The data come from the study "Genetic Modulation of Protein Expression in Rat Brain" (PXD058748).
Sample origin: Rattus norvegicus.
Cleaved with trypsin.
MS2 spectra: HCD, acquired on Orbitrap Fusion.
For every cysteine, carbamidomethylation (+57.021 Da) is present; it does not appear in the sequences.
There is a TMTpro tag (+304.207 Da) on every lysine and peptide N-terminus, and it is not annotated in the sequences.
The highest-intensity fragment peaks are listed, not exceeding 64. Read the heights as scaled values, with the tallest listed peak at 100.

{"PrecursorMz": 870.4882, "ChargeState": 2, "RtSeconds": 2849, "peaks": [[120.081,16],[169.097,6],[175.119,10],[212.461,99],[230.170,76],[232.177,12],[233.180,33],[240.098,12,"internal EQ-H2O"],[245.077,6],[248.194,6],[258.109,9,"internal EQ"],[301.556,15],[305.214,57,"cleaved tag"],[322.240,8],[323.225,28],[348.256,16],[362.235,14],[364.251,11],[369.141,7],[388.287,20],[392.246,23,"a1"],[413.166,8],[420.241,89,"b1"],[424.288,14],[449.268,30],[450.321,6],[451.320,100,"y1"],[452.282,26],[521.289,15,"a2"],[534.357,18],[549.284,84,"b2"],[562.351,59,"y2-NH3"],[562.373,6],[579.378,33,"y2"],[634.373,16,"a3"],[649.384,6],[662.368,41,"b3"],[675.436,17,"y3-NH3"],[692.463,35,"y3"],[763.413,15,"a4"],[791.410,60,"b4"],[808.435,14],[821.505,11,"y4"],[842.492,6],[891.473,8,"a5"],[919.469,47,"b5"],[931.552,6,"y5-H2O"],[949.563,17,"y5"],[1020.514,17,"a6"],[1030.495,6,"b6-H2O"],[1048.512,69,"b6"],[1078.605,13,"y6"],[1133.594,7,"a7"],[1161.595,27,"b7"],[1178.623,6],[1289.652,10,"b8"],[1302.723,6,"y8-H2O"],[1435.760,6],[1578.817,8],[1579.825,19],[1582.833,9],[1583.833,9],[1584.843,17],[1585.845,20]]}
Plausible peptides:
#1 DELEQELQK, probability 99%
Molecular formula: C63[13C]14H128N14[15N]4O26 | Theoretical neutral mass: 1738.9598 Da | Precursor error: +1.2 ppm | Matched intensity: 60% | Bonds covered: 8 of 8 | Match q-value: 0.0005